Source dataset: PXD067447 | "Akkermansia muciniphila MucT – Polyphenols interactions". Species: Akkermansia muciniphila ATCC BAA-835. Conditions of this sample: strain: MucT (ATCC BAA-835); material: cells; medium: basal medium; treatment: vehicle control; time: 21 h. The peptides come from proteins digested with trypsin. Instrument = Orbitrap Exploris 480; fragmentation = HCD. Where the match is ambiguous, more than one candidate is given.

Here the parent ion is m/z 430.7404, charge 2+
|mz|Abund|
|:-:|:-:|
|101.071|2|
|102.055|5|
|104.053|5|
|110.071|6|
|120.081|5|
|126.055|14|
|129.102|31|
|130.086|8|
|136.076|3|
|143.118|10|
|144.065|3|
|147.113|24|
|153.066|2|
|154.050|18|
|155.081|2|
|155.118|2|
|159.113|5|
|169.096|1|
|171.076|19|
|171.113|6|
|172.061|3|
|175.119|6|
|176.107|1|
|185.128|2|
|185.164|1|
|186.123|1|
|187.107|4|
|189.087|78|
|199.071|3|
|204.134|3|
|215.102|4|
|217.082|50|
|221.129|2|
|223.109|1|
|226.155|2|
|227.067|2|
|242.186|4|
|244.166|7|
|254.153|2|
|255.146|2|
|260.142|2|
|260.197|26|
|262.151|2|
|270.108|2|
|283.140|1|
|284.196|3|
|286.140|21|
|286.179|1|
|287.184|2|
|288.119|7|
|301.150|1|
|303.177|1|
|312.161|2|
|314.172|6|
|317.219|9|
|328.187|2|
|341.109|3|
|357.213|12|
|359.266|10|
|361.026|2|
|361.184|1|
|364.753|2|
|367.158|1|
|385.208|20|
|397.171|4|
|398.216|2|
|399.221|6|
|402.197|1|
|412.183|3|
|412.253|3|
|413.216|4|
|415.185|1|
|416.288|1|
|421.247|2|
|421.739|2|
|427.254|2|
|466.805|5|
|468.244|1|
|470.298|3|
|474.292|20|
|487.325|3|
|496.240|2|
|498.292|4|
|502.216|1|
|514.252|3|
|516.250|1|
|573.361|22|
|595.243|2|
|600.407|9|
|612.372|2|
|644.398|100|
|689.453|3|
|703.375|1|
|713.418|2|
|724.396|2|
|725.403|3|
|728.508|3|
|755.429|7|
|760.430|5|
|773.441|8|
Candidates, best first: {"SEAVDVLK": "99%"}
Modifications: none; Molecular formula: C37H65N9O14; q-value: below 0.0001; Protein: Anthranilate phosphoribosyltransferase (trpD, B2ULG6); Taxon: Akkermansia muciniphila; Precursor neutral mass: 859.466 Da
Peak annotations: immonium E 102.06, y1-H2O 129.10, y1-NH3 130.09, int(AV-CO) 143.12, y1 147.11, int(AV) 171.11, int(VD-CO) 187.11, a2 189.09, b2-H2O 199.07, int(VD) 215.10, b2 217.08, y2-H2O 242.19, y2 260.20, b3-H2O 270.11, int(AVD) 286.14, y5++ 287.18, b3 288.12, int(VDV) 314.17, int(DVL) 328.19, y3 359.27, int(AVDV) 385.21, int(EAVD) 415.19, precursor-H2O++ 421.74, int(VDVL) 427.25, y4 474.29, b5 502.22, y5 573.36, y6 644.40, y7-H2O 755.43, y7 773.44
Likely interfering peptide: MKIAVIGK/2 at m/z 430.28, with y2 204.13, b2 260.14, y3 317.22, y4 416.29, y5 487.33, y6 600.41, y7 728.51